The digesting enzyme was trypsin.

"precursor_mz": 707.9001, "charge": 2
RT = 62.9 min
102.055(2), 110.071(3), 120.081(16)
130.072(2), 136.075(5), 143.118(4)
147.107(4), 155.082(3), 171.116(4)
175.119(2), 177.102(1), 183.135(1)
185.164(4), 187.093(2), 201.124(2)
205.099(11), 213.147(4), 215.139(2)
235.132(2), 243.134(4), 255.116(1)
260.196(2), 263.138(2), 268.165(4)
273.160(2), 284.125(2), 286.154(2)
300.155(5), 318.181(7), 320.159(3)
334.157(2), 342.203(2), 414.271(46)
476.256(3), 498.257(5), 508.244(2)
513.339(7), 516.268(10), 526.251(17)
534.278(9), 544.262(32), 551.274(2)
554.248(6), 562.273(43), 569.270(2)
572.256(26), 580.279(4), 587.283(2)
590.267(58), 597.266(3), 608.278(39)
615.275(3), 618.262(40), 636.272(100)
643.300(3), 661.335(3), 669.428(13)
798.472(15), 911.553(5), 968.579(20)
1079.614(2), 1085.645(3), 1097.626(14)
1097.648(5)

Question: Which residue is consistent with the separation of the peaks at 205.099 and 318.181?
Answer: The gap amounts to 113.082; the matching residue is leucine or isoleucine (L/I) at residue mass 113.084.

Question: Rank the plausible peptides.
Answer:
* FGLEGLEGVVPGIK	very high

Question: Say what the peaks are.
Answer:
* 102.055 = imm. E
* 120.081 = imm. F
* 177.102 = a2
* 205.099 = b2
* 260.196 = y2
* 268.165 = internal PGI
* 300.155 = internal GLE
* 318.181 = b3
* 414.271 = y4
* 513.339 = y5
* 669.428 = y7
* 798.472 = y8
* 911.553 = y9
* 968.579 = y10
* 1079.614 = y11-H2O
* 1097.626 = y11

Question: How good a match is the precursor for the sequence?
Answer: Theory gives m/z 707.9007; the error is then -0.8 ppm.

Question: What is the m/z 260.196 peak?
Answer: m/z 260.196 is assigned as y2, that is, the last 2 residues (IK), charge 1+.

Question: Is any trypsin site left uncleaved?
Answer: Missed sites: 0.

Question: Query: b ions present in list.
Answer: b2 and b3.